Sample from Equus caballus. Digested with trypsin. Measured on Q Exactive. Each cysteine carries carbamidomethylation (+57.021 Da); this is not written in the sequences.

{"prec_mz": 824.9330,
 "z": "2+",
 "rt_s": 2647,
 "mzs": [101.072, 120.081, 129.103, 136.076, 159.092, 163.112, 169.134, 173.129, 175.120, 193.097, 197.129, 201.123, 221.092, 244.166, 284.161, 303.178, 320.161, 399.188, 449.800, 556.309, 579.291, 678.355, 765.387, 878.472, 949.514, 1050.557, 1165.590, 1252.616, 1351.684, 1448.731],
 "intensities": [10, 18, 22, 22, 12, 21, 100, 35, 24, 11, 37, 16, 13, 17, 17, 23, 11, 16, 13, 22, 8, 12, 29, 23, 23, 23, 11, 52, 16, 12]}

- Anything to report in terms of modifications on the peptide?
  No, none to report.

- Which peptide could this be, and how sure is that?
  1) SLPVSDTALSVFEQR | very high

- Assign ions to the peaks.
  m/z 101.072: imm. Q
m/z 120.081: imm. F
m/z 169.134: PV-CO internal
m/z 173.129: a2+
m/z 175.120: y1+
m/z 197.129: PV internal
m/z 201.123: b2+
m/z 284.161: PVS internal
m/z 303.178: y2+
m/z 399.188: PVSD internal
m/z 579.291: y4+
m/z 678.355: y5+
m/z 765.387: y6+
m/z 878.472: y7+
m/z 949.514: y8+
m/z 1050.557: y9+
m/z 1165.590: y10+
m/z 1252.616: y11+
m/z 1351.684: y12+
m/z 1448.731: y13+

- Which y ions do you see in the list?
  y1, y2, y4, y5, y6, y7, y8, y9, y10, y11, y12 and y13.

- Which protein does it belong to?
  TNF receptor associated factor 2 (C8G, F6Y0C1), residues 616 to 630; number of other genes with the same peptide: 1.

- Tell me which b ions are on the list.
  b2.